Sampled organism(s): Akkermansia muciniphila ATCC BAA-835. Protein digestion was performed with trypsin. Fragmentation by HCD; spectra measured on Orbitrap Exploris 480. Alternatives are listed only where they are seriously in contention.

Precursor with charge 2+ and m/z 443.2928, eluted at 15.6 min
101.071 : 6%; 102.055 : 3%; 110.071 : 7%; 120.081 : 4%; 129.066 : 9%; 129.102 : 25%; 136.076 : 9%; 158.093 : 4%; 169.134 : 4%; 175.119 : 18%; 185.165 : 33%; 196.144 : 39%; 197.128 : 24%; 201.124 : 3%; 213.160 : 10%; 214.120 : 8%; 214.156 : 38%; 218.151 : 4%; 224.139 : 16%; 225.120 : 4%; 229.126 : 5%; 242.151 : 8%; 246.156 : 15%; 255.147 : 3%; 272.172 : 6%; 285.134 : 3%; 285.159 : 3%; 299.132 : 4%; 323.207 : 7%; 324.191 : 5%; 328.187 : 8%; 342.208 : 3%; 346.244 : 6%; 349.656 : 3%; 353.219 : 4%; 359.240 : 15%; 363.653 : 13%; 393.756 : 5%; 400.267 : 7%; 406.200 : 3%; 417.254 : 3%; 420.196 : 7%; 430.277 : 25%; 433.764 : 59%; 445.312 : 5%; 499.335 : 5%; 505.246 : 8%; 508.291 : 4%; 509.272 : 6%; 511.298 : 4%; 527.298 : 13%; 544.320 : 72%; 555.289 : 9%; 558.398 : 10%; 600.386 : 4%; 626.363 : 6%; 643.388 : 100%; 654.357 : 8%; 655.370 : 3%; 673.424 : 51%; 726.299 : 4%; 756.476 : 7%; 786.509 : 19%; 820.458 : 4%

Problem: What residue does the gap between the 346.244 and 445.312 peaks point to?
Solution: A gap of 99.068 fits valine (V), residue mass 99.068.

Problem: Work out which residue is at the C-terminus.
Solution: That is lysine (K).

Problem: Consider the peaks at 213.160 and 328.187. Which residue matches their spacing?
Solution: Spacing 115.027 -> aspartate (D), residue mass 115.027.

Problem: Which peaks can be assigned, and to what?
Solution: 218.151 y2, 346.244 y3, 445.312 y4, 558.398 y5, 673.424 y6, 786.509 y7, 393.756 y7^2, 213.160 b2, 328.187 b3, 129.102 y1-H2O, 201.124 y2-NH3, 185.165 a2

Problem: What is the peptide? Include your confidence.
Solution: VLDLVKAK
How sure: firm, 99%
Alternative assignments: -
Looks chimeric with: QIVNAIAR [z=2] - 175.119 y1, 242.151 b2, 246.156 y2, 359.240 y3, 430.277 y4, 544.320 y5, 643.388 y6, 756.476 y7